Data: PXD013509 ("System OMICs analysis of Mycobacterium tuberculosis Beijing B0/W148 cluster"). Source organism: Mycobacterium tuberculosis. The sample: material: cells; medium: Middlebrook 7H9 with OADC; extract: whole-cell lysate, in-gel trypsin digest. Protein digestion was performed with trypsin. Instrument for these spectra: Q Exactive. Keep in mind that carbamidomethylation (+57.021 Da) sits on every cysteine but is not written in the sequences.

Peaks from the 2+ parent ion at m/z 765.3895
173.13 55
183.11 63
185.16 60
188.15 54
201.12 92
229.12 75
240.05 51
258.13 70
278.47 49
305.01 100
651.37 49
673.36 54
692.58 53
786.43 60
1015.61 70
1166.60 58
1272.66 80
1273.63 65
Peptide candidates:
1. AWGSQDVIEAQVAR (0.60)
Neutral mass: 1528.764 Da
Peak labels: b_2 258.13, y_6 673.36, y_12 1272.66